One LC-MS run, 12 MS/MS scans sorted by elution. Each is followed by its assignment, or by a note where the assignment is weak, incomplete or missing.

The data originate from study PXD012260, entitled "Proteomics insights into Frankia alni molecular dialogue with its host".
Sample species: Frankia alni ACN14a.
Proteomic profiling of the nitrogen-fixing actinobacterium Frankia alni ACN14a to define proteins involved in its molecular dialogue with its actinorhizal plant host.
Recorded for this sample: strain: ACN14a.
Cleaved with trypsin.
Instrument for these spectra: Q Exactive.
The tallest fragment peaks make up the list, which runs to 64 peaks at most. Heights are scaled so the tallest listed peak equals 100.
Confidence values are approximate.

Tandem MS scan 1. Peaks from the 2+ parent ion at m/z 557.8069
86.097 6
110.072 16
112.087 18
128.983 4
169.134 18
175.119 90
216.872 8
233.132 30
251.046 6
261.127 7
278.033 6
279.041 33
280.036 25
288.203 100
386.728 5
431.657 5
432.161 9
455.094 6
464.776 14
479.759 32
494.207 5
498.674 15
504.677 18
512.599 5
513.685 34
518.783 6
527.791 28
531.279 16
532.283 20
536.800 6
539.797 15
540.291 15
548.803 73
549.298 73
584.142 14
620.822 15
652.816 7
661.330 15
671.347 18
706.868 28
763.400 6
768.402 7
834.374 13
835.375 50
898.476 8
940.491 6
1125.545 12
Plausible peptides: no confident match

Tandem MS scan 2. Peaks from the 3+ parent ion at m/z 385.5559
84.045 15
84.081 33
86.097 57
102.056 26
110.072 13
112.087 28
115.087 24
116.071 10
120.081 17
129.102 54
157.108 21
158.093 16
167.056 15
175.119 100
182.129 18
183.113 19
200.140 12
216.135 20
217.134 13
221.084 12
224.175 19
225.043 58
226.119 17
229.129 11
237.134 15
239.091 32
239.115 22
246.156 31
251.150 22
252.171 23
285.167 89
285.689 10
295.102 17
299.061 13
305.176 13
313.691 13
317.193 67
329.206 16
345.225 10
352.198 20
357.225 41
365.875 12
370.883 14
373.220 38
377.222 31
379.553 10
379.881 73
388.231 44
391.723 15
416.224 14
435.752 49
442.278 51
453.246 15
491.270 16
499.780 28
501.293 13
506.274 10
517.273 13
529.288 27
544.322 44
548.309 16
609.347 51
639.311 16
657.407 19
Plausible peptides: no confident match

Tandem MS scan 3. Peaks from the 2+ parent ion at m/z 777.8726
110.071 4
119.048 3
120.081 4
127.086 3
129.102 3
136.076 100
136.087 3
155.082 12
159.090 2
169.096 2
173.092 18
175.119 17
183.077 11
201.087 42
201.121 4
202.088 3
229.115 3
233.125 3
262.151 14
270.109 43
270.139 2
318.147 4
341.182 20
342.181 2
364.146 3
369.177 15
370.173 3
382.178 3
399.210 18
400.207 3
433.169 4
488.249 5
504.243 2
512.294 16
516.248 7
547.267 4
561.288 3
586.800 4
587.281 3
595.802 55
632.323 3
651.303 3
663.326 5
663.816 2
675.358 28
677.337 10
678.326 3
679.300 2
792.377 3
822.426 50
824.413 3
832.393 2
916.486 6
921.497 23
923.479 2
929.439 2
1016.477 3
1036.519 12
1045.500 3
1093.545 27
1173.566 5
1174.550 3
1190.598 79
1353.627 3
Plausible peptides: no confident match

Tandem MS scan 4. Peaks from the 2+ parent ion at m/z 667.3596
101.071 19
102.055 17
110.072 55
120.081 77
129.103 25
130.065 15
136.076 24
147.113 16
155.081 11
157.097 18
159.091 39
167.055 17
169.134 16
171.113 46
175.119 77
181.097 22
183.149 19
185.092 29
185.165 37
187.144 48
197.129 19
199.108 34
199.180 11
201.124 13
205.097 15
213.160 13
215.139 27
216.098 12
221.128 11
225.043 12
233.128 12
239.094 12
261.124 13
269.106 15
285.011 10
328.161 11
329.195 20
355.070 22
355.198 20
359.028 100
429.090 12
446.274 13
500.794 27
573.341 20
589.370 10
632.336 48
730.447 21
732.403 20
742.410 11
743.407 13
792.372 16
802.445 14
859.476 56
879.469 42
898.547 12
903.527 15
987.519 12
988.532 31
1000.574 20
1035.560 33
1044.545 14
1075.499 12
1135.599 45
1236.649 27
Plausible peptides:
1) FGEPGGSILSTLR | moderate
What each peak is: 175.119 (y1+), 589.370 (y5+), 903.527 (y9+), 1000.574 (y10+), 500.794 (y10++), 205.097 (b2+), 102.055 (imm(E)), 120.081 (imm(F))

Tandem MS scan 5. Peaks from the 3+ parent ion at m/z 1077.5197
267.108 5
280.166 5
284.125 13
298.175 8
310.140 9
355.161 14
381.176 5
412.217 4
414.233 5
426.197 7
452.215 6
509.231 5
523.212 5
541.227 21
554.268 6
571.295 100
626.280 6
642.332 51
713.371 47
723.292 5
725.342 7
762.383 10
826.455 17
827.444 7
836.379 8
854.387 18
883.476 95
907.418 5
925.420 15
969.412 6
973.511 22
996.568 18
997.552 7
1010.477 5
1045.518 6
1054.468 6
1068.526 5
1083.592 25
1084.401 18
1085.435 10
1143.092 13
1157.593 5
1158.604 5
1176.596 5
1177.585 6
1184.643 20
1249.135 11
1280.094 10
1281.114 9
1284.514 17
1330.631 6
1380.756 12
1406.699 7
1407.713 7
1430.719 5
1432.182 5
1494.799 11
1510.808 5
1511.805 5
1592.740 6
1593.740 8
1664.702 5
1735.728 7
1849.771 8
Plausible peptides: no peptide assigned

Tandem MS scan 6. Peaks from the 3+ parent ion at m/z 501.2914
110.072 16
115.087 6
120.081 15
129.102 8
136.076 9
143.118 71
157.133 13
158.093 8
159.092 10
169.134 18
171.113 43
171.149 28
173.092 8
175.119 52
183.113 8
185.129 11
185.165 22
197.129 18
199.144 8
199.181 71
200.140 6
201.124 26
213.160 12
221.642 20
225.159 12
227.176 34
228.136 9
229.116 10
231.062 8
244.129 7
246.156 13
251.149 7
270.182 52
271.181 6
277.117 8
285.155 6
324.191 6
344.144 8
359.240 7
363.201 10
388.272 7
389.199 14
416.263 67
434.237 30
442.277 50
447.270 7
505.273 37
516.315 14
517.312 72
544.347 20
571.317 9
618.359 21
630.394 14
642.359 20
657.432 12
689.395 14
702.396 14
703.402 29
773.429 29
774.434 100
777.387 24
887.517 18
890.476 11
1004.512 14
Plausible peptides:
1) EVLVTASLALAATSR | very strong
Calculated monoisotopic mass: 1500.8512 Da
Bonds covered: 7 of 14
Residues the ladder does not order: E1-V2, L3-L8, T13-S14
What each peak is: 175.119 (y1+), 363.201 (y3+), 434.237 (y4+), 505.273 (y5+), 618.359 (y6+), 689.395 (y7+), 229.116 (b2+), 158.093 (y1-NH3+), 324.191 (b3-H2O+), 201.124 (a2+)

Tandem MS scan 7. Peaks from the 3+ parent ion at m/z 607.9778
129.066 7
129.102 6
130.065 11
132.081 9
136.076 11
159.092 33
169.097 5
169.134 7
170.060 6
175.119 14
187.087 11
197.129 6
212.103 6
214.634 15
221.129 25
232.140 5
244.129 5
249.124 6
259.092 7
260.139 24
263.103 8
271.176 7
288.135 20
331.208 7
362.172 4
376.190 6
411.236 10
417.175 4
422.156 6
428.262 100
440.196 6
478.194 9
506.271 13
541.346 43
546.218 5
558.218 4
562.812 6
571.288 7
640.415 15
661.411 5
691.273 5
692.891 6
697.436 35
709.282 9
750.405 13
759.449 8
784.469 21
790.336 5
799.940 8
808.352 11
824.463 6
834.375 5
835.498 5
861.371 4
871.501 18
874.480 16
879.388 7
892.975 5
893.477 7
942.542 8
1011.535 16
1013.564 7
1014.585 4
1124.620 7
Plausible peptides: unassigned

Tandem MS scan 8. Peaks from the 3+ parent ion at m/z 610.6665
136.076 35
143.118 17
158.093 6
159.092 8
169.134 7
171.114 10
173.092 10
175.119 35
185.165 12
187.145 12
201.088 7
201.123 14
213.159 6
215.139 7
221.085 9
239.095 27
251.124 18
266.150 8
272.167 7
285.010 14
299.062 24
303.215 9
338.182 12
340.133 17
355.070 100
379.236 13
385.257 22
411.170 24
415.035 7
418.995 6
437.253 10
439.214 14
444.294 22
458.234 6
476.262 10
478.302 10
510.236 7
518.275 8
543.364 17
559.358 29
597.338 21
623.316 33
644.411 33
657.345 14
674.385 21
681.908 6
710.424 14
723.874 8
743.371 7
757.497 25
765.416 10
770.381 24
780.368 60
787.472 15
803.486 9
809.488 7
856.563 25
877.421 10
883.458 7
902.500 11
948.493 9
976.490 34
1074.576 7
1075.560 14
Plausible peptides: no peptide assigned

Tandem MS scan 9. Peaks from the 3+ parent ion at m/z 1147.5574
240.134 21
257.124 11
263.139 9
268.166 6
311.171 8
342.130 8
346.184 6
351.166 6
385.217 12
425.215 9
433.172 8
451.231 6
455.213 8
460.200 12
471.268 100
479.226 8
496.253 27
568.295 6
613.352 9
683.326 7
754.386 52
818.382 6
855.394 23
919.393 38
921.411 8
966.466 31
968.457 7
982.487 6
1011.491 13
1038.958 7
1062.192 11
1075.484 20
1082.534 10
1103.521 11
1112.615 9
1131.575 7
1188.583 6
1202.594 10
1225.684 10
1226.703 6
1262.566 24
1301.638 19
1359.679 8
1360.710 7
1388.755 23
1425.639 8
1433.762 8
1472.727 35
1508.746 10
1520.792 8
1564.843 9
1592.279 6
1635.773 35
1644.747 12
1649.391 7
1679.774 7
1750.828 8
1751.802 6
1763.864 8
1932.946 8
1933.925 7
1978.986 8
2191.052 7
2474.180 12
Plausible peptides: no confident match

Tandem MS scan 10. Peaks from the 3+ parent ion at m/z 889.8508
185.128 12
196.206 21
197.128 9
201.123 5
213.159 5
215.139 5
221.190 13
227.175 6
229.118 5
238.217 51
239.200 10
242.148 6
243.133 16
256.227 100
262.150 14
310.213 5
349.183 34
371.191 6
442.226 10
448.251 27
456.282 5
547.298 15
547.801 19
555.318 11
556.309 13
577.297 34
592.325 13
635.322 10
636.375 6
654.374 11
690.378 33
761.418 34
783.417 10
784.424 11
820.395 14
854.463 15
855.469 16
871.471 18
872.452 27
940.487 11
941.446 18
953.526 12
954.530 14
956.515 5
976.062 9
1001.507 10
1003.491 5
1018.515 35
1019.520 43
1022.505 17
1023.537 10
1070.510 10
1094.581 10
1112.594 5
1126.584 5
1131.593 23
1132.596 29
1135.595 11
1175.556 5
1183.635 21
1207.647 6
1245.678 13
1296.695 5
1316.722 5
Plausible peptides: no reliable match

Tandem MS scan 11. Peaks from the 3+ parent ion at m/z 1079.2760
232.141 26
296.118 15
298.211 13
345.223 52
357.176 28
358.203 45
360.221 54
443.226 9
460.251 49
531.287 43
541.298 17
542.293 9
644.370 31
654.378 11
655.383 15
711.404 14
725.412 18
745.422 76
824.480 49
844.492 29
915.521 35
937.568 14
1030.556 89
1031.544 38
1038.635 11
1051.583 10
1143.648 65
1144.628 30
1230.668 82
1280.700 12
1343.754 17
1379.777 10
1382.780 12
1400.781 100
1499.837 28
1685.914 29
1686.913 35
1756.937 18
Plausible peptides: no reliable match
A peptide near this m/z would explain some peaks: ALLQDIAVLTGGQVVAGEVGLSLDAVTLADLGR, 3+, precursor 1078.94. Ions: 232.141 (y2+), 298.211 (b3+), 345.223 (y3+), 460.251 (y4+), 531.287 (y5+), 541.298 (b5+), 644.370 (y6+), 654.378 (b6+), 745.422 (y7+), 844.492 (y8+), 915.521 (y9+), 937.568 (b9+), 1030.556 (y10+), 1230.668 (y12+), 1343.754 (y13+), 1400.781 (y14+), 1499.837 (y15+), 1685.914 (y17+), 1756.937 (y18+)

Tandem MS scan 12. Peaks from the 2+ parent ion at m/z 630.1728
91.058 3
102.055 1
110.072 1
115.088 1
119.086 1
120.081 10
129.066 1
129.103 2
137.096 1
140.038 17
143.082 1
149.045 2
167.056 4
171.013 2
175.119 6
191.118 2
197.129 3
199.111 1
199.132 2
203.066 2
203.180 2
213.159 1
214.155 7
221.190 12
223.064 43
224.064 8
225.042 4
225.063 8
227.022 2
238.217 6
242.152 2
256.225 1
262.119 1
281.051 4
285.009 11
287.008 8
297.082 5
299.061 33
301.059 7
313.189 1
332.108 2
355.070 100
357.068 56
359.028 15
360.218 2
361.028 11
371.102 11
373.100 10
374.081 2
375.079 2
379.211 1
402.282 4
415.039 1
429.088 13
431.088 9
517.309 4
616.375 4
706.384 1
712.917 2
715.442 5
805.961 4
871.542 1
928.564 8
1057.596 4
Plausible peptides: unidentified